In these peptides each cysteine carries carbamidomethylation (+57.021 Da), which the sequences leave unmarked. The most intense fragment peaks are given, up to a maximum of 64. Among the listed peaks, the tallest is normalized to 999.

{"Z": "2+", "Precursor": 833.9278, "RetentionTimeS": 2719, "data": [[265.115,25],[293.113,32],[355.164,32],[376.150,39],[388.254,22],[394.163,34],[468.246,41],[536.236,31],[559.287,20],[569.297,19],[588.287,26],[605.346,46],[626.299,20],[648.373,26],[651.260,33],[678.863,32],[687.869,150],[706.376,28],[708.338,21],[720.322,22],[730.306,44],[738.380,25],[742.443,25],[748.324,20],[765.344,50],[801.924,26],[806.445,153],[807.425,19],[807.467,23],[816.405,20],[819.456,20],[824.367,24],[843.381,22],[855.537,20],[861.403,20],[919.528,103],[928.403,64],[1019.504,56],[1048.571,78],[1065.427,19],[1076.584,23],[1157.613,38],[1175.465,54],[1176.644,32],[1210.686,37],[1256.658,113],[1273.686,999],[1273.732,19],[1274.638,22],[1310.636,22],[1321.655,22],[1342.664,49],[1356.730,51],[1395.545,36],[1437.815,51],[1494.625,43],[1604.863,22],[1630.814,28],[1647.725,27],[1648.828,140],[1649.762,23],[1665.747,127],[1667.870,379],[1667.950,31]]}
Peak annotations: 265.115 [a2], 293.113 [b2], 355.164 [internal PQE], 376.150 [b3-H2O], 388.254 [y3], 394.163 [b3], 468.246 [internal PQEI], 648.373 [y5], 678.863 [y12-H2O(2+)], 687.869 [y12(2+)], 720.322 [a6], 730.306 [b6-H2O], 742.443 [y7-CH4SO], 748.324 [b6], 801.924 [precursor-CH4SO(2+)], 806.445 [y7], 843.381 [b7-H2O], 861.403 [b7], 919.528 [y8], 1048.571 [y9], 1176.644 [y10], 1256.658 [y11-NH3], 1273.686 [y11], 1356.730 [y12-H2O]
Leading candidate: EYTPQEISAM[Oxidation]ILQK [high, 99%]
Modifications: oxidation on M10; Molecular formula: C73H119N17O25S; Mass error: +7.6 ppm; Matched intensity: 55%; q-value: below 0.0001; Protein: Chaperone protein DnaK (dnaK, A0A3M7LBM4); Residues: 107-120; Neutral mass: 1665.841 Da

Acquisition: Sample from Chryseobacterium nematophagum. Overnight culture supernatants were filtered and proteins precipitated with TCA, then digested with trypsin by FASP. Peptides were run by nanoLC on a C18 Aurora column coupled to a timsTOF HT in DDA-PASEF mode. Proteins were subjected to digestion with trypsin. The mass spectrometer was timsTOF HT.